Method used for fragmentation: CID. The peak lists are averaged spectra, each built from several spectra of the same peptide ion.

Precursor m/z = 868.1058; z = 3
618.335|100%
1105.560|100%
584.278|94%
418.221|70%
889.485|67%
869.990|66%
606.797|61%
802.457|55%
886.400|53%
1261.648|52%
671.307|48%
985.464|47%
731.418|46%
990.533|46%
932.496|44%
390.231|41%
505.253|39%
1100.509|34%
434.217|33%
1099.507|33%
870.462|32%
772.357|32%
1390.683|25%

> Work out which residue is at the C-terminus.
Lysine, written K.

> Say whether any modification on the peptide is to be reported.
Yes, modified as follows: carbamidomethylation on C2.

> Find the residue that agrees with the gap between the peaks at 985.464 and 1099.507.
The gap comes to 114.043. The residue that fits is asparagine (N), residue mass 114.043.

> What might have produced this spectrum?
PC(cam)LNVSTNVNLEGVDTSAILAEASK
Confidence in the match: 99%

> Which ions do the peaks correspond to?
* 434.22 = y4
* 505.25 = y5
* 584.28 = b5
* 618.34 = y6
* 671.31 = b6
* 731.42 = y7
* 772.36 = b7
* 802.46 = y8
* 886.40 = b8
* 889.49 = y9
* 985.46 = b9
* 990.53 = y10
* 1099.51 = b10
* 1100.51 = b10+i
* 1105.56 = y11
* 1261.65 = y13
* 1390.68 = y14

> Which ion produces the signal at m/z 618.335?
The peak at m/z 618.335 is assigned to y6, which represents the last 6 residues (LAEASK), charge 1+.

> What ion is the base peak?
m/z 618.335 is y6: the last 6 residues (LAEASK), charge 1+.

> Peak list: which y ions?
y4, y5, y6, y7, y8, y9, y10, y11, y13 and y14.

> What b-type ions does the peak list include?
b5, b6, b7, b8, b9 and b10.